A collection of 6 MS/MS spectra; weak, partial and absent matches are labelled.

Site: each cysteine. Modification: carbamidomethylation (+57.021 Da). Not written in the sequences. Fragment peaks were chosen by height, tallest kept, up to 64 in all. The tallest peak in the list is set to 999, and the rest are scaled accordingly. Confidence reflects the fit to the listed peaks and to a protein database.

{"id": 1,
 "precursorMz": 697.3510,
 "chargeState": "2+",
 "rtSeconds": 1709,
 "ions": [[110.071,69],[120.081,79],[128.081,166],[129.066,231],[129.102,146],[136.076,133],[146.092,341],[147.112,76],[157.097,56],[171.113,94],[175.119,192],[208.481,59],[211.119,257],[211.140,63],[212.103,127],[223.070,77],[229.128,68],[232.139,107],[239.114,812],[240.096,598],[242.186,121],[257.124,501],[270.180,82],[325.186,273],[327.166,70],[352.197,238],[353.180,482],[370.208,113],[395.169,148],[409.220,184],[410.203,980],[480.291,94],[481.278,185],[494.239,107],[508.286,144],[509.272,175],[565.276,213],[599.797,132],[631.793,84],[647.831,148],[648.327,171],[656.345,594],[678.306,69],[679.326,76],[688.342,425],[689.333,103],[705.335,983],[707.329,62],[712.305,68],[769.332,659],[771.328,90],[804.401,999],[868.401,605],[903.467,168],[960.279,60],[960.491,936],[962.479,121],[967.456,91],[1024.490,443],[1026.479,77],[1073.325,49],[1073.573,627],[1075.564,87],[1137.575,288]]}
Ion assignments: y(8)-64 (804.401), y(7)-64 (705.335), b(4)-17 (410.203), y(10)-64 (960.491), b(2)-18 (239.114), y(7) (769.332), y(11)-64 (1073.573), y(8) (868.401), b(2)-17 (240.096), b(2) (257.124), b(3)-17 (353.180), y(10) (1024.490), p-18^2 (688.342), y(11) (1137.575), b(3)-18 (352.197), y(5) (565.276), y(1) (175.119), b(4)-18 (409.220), b(5)-17 (509.272), y(9)-64 (903.467), y(3) (395.169), internal GV-28 (129.102), b(5)-18 (508.286), b(3) (370.208), y(2) (232.139), y(4) (494.239), internal IG (171.113), internal IGV (270.180), a(2) (229.128), y(6) (712.305), internal GV (157.097)
Potential peptides:
#1 QQIGVVGM[Oxidation]AVM[Dioxidation]GR (0.90)
Error: +1.5 ppm

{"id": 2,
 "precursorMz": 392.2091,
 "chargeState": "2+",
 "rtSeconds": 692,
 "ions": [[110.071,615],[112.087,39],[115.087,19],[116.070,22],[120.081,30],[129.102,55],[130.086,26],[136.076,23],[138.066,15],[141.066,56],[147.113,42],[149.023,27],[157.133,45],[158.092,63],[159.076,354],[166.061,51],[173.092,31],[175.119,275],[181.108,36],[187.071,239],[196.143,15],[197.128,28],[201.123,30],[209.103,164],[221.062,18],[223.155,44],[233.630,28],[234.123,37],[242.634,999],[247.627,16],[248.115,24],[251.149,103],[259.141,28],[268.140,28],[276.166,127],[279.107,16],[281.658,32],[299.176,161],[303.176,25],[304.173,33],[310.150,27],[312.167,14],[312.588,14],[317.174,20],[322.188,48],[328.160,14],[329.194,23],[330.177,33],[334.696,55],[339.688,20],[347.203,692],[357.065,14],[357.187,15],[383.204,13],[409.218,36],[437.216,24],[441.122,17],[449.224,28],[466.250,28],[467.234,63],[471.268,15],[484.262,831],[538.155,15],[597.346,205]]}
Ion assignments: y(4)^2 (242.634), y(4) (484.262), y(3) (347.203), immonium H (110.071), a(2) (159.076), y(1) (175.119), b(2) (187.071), y(5) (597.346), internal HA (209.103), y(5)^2 (299.176), y(2) (276.166), internal LH (251.149), y(1)-17 (158.092), y(4)-17 (467.234), y(6)^2 (334.696), internal ALH (322.188), internal LH-28 (223.155), immonium R-17 (112.087), y(4)-17^2 (234.123), internal HA-28 (181.108), a(4) (409.218), y(3)-17 (330.177), internal AT (173.092), y(4)-18^2 (233.630), y(4)-18 (466.250), y(2)-17 (259.141), internal HAT (310.150), b(4) (437.216), y(3)-18 (329.194), p-18^2 (383.204)
Potential peptides:
#1 DALHATR (0.99)
Error: +0.2 ppm

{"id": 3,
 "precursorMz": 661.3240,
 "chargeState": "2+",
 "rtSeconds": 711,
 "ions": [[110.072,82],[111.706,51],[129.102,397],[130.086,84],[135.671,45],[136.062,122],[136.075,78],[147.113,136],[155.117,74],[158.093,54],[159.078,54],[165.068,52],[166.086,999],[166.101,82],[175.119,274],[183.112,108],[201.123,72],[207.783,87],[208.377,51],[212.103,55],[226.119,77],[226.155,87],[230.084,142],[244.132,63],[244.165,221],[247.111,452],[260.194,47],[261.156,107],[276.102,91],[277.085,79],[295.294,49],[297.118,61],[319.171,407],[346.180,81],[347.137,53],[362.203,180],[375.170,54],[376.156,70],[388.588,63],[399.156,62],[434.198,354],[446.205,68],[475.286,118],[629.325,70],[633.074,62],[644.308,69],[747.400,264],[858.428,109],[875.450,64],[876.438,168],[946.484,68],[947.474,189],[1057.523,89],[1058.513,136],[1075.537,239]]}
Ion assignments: b(2) (247.111), y(1)-18 (129.102), y(7) (747.400), y(10) (1075.537), y(9) (947.474), y(3) (362.203), y(8) (876.438), y(1) (147.113), y(10)-17 (1058.513), y(4) (475.286), y(8)-18 (858.428), b(2)-64 (183.112), y(2) (261.156), y(10)-18 (1057.523), y(1)-17 (130.086), p-64^2 (629.325), b(4) (446.205), y(2)-17 (244.132), b(3) (375.170), internal M[Oxidation]QA (347.137)
Potential peptides:
#1 VM[Oxidation]QAQ[Deamidated]GSQLTNK (0.99)
Error: -0.7 ppm

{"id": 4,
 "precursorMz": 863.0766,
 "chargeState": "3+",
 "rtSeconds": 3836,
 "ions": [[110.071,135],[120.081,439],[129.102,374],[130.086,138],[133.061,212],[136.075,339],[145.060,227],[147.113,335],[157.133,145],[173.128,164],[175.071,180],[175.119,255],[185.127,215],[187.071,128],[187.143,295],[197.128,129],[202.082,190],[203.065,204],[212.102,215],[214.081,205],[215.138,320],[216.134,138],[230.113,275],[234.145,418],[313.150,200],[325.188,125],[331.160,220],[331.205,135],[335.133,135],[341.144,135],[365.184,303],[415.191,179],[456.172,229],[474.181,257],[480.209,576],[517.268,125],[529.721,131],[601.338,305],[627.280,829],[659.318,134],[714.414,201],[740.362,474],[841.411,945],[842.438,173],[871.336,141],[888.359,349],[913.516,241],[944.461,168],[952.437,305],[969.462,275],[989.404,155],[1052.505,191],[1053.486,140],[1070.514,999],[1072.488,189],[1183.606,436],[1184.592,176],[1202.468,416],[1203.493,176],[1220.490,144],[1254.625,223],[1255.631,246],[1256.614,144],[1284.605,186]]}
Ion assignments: y(9) (1070.514), y(7) (841.411), y(5) (627.280), y(4) (480.209), y(6) (740.362), immonium F (120.081), y(10) (1183.606), y(2) (234.145), b(13)-18 (1202.468), y(1)-18 (129.102), b(9) (888.359), y(1) (147.113), internal LT (215.138), y(8)-17 (952.437), y(3) (365.184), internal LT-28 (187.143), y(8) (969.462), internal TQ (230.113), b(5) (474.181), y(11) M+1 (1255.631), b(5)-18 (456.172), internal SG (145.060), y(11) (1254.625), internal TQT (331.160), internal TQ-18 (212.102), internal LA (185.127), b(2) (203.065), internal TQT-18 (313.150), y(9)-18 (1052.505), internal NS (202.082), a(2) (175.071), internal VNSN (415.191), b(13)-17 (1203.493), b(10) (989.404), internal LA-28 (157.133), b(13) (1220.490), b(9)-17 (871.336), y(9)-17 (1053.486), y(1)-17 (130.086), y(2)-18 (216.134), internal LT-18 (197.128)
Potential peptides:
#1 DSN[Deamidated]GVNSNVTSGSLALTQTIFDMSK (0.50)
#2 DSN[Deamidated]GVNSNVTSGSLALTQTLFDMSK (0.50)

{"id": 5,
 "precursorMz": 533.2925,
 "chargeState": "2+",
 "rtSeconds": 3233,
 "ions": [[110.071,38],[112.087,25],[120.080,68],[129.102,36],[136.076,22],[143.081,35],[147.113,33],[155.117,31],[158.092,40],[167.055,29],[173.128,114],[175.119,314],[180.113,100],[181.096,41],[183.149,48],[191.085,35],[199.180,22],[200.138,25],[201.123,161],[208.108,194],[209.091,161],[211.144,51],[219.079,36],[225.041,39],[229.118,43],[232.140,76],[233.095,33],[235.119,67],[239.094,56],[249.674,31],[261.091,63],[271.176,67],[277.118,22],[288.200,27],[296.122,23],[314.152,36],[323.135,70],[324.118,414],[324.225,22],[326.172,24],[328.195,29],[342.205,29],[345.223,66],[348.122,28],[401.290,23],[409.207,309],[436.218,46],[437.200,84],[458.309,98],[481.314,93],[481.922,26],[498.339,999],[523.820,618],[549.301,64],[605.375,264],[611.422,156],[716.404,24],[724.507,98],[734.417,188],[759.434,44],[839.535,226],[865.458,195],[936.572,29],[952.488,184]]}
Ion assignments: y(1) (175.119), y(5) (605.375), y(7) (865.458), y(6) (734.417), y(8) (952.488), b(2) (201.123), a(2) (173.128), y(4) (458.309), y(2) (232.140), immonium F (120.080), y(3) (345.223), y(1)-17 (158.092), b(3)-18 (314.152), y(3)-17 (328.195), internal SME (348.122), immonium R-17 (112.087), y(6)-18 (716.404)
Potential peptides:
#1 ISMEFLIGR (0.50)
#2 LSMEFLIGR (0.50)

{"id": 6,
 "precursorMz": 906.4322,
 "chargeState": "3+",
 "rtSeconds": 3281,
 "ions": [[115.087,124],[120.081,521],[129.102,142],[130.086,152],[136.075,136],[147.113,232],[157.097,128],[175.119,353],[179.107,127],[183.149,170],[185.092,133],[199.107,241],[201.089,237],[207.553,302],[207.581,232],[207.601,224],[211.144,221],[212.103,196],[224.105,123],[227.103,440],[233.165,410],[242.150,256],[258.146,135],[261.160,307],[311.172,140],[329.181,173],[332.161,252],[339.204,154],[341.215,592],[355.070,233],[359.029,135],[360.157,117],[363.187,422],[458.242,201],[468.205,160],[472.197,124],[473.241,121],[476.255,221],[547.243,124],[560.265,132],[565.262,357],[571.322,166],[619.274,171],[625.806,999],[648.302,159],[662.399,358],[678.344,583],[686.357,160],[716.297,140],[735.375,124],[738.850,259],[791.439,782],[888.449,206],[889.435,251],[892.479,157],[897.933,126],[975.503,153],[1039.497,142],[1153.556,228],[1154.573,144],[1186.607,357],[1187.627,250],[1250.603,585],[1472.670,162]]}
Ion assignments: y(5) (678.344), immonium F (120.081), y(3) (363.187), a(2) (233.165), y(4) (565.262), b(2) (261.160), y(1) (147.113), b(4) (476.255), b(4)-18 (458.242), internal LNT (329.181), b(5)-18 (571.322), y(7) (892.479), y(1)-17 (130.086), y(1)-18 (129.102), internal LNT-18 (311.172), immonium Y (136.075), y(2)-18 (258.146), b(6)-17 (735.375)
Potential peptides:
#1 FLNTLYTMGPSPEPNM[Dioxidation]TILW[Oxidation]SEK (0.30)

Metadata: Peptides were generated by digestion with trypsin. Instrument: Q Exactive (fragmentation by HCD).